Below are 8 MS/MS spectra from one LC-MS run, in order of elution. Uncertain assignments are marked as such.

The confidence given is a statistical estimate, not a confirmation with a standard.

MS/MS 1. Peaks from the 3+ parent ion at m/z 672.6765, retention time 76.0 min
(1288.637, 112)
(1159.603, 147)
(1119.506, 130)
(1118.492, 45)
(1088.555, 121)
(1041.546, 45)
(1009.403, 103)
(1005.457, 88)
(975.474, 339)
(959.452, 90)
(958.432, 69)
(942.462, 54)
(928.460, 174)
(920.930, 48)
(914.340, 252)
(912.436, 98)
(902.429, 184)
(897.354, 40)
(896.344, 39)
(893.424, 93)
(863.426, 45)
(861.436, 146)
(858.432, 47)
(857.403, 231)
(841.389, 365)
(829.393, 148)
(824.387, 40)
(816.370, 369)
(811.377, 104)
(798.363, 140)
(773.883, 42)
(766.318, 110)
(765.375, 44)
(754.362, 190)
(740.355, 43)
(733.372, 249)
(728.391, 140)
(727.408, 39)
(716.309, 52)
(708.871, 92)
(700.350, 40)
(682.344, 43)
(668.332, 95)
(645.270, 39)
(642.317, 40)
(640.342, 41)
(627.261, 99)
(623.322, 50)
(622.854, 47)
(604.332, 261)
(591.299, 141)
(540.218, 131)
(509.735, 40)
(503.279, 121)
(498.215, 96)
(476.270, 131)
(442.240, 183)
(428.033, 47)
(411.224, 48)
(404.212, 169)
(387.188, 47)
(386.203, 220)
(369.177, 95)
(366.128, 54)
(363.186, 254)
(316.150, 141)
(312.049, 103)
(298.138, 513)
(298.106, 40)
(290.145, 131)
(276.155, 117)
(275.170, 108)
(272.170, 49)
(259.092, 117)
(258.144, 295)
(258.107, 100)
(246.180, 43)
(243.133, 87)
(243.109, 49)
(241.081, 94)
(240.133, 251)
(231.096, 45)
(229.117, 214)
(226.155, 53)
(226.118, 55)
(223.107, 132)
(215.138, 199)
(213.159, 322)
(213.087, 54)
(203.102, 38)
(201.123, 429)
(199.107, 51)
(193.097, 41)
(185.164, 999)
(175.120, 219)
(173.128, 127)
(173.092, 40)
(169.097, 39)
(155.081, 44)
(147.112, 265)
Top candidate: VLEEEKEAINQETVQQ(deam)K - 75%; VLEEEKEAINQETVQ(deam)QK - 20%
Localization is not certain.
What each peak is for the first candidate:
  185.164 a2
  975.474 y8
  213.159 b2
  258.144 y2-H2O
  147.112 y1
  604.332 y5
  733.372 y6
  386.203 y3-H2O
  902.429 y15++
  928.460 b8
  404.212 y3
  829.393 y14-NH3++
  1159.603 y10
  861.436 y7
  728.391 b6
  1088.555 y9
  503.279 y4
  276.155 y2
  1288.637 y11
  893.424 y15-H2O++
  708.871 y12++
  958.432 y8-NH3
  387.188 y3-NH3
  1041.546 b9
  700.350 y12-NH3++
  642.317 b11++

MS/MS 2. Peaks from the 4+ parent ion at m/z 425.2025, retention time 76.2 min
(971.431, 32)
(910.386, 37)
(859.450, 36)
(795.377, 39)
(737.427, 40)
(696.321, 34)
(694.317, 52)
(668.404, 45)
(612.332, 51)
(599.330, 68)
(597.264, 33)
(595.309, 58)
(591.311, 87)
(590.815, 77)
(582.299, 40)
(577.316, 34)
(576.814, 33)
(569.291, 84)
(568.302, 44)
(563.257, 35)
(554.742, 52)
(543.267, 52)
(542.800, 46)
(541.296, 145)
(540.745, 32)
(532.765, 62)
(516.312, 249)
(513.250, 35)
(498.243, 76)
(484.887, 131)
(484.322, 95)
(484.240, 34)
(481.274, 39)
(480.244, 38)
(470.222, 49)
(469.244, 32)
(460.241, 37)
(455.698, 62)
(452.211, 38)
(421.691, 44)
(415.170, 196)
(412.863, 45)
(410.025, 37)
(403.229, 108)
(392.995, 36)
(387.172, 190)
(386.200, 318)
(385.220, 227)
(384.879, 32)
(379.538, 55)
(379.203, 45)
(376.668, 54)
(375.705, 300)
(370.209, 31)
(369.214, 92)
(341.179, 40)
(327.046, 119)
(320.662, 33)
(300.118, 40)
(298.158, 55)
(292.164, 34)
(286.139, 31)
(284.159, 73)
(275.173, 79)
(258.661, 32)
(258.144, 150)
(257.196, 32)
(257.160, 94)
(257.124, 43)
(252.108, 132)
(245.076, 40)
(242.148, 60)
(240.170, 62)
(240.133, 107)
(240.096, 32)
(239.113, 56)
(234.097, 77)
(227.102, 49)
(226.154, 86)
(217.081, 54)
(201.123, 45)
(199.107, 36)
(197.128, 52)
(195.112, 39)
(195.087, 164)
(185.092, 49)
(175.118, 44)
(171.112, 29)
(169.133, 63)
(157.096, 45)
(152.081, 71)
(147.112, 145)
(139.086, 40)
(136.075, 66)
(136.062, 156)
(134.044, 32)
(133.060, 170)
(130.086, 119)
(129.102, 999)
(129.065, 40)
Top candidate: HGGYKPSDEHKTDLN - 99%
What each peak is:
  415.170 b4
  133.060 y1
  195.087 b2
  252.108 b3
  484.887 b13+++
  234.097 b3-H2O
  136.075 immonium Y
  543.267 b5
  554.742 b10++
  412.863 b11+++
  421.691 b8++
  320.662 b6++
  286.139 y7+++

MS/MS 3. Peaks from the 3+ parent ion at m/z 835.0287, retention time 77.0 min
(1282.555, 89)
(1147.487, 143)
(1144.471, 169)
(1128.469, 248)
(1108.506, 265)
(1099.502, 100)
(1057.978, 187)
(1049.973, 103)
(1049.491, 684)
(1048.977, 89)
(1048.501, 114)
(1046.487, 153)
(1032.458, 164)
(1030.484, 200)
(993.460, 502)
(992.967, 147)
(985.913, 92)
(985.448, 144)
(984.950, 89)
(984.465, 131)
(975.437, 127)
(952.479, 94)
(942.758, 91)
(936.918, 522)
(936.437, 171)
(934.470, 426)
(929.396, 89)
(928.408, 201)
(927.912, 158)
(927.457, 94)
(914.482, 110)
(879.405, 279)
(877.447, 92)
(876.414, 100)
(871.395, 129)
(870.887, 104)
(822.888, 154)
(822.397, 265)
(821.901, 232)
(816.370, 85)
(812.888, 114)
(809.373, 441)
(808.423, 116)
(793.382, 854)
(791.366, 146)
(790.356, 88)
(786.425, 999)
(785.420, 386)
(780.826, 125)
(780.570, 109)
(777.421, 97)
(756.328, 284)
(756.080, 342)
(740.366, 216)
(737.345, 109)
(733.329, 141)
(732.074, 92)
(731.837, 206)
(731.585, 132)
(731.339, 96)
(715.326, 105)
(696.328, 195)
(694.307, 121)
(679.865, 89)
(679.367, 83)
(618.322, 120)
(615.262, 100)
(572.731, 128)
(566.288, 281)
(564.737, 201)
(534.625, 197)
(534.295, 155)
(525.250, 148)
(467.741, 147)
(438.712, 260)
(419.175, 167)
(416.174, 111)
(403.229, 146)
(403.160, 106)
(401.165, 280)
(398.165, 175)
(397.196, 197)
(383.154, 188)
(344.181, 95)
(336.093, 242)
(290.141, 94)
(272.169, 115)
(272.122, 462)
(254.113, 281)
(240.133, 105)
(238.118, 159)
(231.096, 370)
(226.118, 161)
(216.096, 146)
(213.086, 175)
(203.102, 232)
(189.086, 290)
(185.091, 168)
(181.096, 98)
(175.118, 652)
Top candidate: STTELDDYSTNKN(deam)GS(ph)NKYLDR at M+1 - 90%
What each peak is:
  1049.491 y9-H3PO4
  175.118 y1
  936.918 y16-H3PO4++
  993.460 y17-H3PO4++
  272.122 b3-H2O
  934.470 y8-H3PO4
  189.086 b2
  566.288 y4
  401.165 b4-H2O
  879.405 y15-H3PO4++
  822.397 y14-H3PO4++ isotope
  1108.506 y19-H3PO4++
  821.901 y14-H3PO4++
  740.366 y13-H3PO4++
  928.408 y15++
  1057.978 b19-H3PO4++
  419.175 b4
  1032.458 y8
  525.250 y9-H3PO4++
  467.741 y8-H3PO4++
  403.229 y3
  1147.487 y9
  871.395 y14++ isotope
  975.437 y7
  780.826 y13-NH3++
  808.423 y6
  870.887 y14++
  344.181 TEL internal
  290.141 y2
  985.913 y16++
  877.447 y7-H3PO4

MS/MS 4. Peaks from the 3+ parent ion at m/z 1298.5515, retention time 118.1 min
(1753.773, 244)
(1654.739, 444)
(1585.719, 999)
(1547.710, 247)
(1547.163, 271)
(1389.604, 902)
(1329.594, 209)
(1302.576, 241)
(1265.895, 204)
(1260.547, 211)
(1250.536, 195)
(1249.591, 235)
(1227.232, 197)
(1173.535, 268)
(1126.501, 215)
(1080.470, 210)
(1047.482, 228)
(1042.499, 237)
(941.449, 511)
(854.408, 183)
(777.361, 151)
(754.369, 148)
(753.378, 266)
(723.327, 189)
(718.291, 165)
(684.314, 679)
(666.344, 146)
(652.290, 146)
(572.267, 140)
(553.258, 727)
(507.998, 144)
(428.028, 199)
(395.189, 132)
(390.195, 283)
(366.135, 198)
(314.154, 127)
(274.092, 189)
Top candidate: GAESPFEEKSEKQSS(ph)PDQVS(ph)PVSEMTSTSLYQDK at M+1 - 35%; GAES(ph)PFEEKSEKQSSPDQVS(ph)PVSEMTSTSLYQDK at M+1 - 30%; GAESPFEEKS(ph)EKQSSPDQVS(ph)PVSEMTSTSLYQDK at M+1 - 10%; GAESPFEEKSEKQS(ph)SPDQVS(ph)PVSEMTSTSLYQDK at M+1 - 10%
Localization is not certain.
What each peak is for the first candidate:
  1585.719 y14
  1389.604 y12
  553.258 y4
  941.449 y8
  1654.739 y15-H3PO4
  390.195 y3
  1173.535 y10
  753.378 y6
  1302.576 y11
  1042.499 y9
  1047.482 y19-H3PO4++
  854.408 y7
  718.291 b7
  666.344 y5

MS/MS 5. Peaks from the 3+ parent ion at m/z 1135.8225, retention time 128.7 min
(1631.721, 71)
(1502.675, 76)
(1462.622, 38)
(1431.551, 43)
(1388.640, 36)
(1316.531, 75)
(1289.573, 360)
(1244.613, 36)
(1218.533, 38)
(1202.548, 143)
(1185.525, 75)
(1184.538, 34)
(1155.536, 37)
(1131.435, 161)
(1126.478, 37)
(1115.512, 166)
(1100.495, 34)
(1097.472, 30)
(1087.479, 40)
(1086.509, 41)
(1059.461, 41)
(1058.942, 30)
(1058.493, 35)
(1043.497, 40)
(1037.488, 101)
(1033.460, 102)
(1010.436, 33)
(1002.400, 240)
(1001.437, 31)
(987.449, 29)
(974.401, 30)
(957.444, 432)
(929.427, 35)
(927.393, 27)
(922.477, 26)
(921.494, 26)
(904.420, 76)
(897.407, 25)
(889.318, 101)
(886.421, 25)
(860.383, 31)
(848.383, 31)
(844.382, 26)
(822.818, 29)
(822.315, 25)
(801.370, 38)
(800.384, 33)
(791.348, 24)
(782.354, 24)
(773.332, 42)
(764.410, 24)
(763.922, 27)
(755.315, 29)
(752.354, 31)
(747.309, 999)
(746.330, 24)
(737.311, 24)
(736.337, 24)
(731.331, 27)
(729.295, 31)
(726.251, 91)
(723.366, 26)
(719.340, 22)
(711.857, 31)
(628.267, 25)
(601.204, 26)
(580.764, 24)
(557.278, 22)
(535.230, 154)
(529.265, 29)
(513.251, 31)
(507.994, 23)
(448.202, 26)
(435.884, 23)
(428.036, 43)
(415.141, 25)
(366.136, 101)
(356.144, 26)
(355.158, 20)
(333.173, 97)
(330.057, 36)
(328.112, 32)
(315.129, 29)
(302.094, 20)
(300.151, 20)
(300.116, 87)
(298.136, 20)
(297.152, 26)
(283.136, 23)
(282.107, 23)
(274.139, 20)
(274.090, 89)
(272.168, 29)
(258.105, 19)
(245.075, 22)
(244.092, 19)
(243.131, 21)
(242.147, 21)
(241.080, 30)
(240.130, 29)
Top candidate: T(ph)RSWDYIEGQDETLENVSSGTPIPDSN(deam)GEK - 90%
What each peak is:
  747.309 y7
  957.444 y9
  1289.573 y13
  1002.400 b7
  1115.512 y11
  1131.435 b8
  535.230 y5
  1202.548 y12
  1033.460 b8-H3PO4
  889.318 b6
  333.173 y3
  726.251 b5
  300.116 PDS internal
  904.420 b7-H3PO4
  1502.675 y15
  1185.525 y12-NH3
  1316.531 b10
  1631.721 y16
  1431.551 b11
  1462.622 b12-H3PO4
  1218.533 b10-H3PO4
  1388.640 y14
  1058.493 y10
  1184.538 y12-H2O
  1100.495 y21-H2O++
  860.383 y8
  513.251 b4-H3PO4
  729.295 y7-H2O
  1058.942 b17++
  974.401 a7
  822.818 b13-NH3++
  315.129 EGQ internal
  448.202 y4
  601.204 PDSN(deam)GE internal
  415.141 PDSN(deam) internal
  822.315 b13-H2O++
  628.267 b5-H3PO4
  791.348 b6-H3PO4
  282.107 PDS-H2O internal
  245.075 DE internal
  243.131 IE internal
  300.151 IEG internal
  302.094 N(deam)GE internal
  274.139 VSS internal
  244.092 QD internal

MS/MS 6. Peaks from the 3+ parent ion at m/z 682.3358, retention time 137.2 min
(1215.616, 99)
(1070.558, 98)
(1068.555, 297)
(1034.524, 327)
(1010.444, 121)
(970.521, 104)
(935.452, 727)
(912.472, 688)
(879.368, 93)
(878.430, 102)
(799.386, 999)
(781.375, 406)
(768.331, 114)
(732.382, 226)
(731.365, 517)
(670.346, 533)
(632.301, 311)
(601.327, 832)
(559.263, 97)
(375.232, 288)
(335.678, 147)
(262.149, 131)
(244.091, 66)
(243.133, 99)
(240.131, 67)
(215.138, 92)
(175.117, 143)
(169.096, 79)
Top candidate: KM(ox)IDQVFGVLES(ph)PELSR at M+1 - 99%
What each peak is:
  799.386 y7-H3PO4
  601.327 y5
  935.452 b8
  912.472 y8-H3PO4
  670.346 y6-H3PO4
  731.365 b6
  1034.524 b9
  632.301 b5
  1068.555 y10-H3PO4
  375.232 y3
  335.678 y6-H3PO4++
  175.117 y1
  262.149 y2
  1010.444 y8
  768.331 y6
  970.521 b9-CH4SO
  878.430 b7
  1215.616 y11-H3PO4
  243.133 LE internal
  215.138 LE-CO internal
  244.091 DQ internal

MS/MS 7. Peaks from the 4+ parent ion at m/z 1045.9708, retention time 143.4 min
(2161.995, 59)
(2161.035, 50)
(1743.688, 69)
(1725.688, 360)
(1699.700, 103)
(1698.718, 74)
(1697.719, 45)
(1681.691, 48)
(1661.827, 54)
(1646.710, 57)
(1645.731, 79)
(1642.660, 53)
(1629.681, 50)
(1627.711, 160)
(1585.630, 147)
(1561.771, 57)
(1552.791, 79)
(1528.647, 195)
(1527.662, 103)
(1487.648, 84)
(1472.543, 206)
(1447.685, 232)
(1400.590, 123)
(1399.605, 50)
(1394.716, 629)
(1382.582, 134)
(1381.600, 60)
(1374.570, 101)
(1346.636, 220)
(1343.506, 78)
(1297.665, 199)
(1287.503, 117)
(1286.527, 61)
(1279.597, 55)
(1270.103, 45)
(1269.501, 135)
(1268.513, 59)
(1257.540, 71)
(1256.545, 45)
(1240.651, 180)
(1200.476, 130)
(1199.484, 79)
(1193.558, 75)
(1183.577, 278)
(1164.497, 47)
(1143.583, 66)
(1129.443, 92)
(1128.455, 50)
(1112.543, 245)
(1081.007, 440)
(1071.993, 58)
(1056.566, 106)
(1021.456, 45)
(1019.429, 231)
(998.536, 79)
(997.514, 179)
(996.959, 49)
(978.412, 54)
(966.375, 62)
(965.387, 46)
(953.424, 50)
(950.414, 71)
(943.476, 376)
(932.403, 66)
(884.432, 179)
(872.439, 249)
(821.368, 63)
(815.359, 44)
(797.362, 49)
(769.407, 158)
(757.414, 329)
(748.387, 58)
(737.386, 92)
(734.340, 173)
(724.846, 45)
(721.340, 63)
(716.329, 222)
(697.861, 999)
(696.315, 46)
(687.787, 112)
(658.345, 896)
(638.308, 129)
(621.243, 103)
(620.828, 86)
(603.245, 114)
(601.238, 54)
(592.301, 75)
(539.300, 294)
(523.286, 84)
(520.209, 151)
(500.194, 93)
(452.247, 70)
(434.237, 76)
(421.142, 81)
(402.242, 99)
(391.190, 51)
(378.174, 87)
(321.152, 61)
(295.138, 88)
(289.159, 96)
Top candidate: AAEPNN(deam)HTEYASIQTS(ph)PQPASEDTLTYADLDMVHLNR - 50%; AAEPN(deam)NHTEYASIQTS(ph)PQPASEDTLTYADLDMVHLNR - 40%
What each peak is for the first candidate:
  1081.007 y19++
  539.300 y4
  1183.577 y10
  1112.543 y9
  1447.685 y12
  1346.636 y11
  997.514 y8
  884.432 y7
  769.407 y6
  1269.501 b12-NH3
  1382.582 b13-NH3
  1527.662 b14
  402.242 y3
  289.159 y2
  500.194 PASED internal
  1199.484 b11
  1193.558 y21++
  1698.718 b16-H3PO4 isotope
  1286.527 b12
  1381.600 b13-H2O
  1268.513 b12-H2O
  1071.993 y19-H2O++
  1661.827 y14
  601.238 PASEDT internal
  1399.605 b13
  1128.455 b10
  996.959 y17++
  965.387 b9
  1697.719 b16-H3PO4
  1021.456 prec-H3PO4++++

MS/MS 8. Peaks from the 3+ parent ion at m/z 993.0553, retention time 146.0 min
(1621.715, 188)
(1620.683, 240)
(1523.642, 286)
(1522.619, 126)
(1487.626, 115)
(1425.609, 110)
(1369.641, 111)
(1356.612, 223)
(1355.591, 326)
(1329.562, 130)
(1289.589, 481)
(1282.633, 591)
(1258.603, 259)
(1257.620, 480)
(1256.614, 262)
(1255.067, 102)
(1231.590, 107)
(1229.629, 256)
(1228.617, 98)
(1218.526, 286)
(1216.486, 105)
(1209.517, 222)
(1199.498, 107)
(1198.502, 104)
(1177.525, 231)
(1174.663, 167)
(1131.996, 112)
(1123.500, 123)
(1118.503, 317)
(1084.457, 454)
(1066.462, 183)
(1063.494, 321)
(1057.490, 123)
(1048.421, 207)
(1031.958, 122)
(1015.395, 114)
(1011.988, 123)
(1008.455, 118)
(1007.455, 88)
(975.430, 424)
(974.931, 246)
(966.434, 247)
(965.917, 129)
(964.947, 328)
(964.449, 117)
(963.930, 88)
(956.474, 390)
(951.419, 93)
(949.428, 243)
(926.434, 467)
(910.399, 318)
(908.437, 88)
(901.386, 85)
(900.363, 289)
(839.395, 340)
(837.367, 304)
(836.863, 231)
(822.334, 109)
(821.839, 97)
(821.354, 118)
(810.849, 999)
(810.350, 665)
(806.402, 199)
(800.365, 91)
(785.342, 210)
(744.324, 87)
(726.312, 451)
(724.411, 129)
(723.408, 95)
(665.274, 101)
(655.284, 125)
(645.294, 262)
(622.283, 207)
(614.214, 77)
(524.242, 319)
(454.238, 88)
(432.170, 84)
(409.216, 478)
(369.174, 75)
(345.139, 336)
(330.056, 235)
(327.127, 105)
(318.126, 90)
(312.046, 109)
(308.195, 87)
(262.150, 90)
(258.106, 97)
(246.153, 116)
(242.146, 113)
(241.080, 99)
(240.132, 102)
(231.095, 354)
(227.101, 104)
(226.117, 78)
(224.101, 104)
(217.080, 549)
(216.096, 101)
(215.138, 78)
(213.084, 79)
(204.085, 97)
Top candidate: SEQSS(ph)MSIEFGQES(ph)PEHSLAMDFSR at M+1 - 55%; SEQSSMS(ph)IEFGQES(ph)PEHSLAMDFSR at M+1 - 40%
Localization is not certain.
What each peak is for the first candidate:
  217.080 b2
  1289.589 y11
  409.216 y3
  926.434 y8
  726.312 y6
  975.430 y17-H3PO4++ isotope
  839.395 y7
  345.139 b3
  1063.494 y9
  524.242 y4
  910.399 y16-H3PO4++
  837.367 y15-H3PO4++ isotope
  645.294 y11++
  974.931 y17-H3PO4++
  836.863 y15-H3PO4++
  655.284 y5
  1015.395 y17-NH3++
  327.127 b3-H2O
  262.150 y2
  908.437 y8-H2O
  744.324 y13-H3PO4++
  432.170 b4

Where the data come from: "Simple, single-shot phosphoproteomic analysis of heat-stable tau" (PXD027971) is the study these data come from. Organisms in this study: Macaca mulatta and Rattus norvegicus. Sample details: material: dorsolateral prefrontal cortex; time: 25.3 years of age; age group: aged; extract: heat-stable fraction, TiO2 phosphopeptide enrichment. Protease for the digest: trypsin. Tandem mass spectra were obtained on Q Exactive.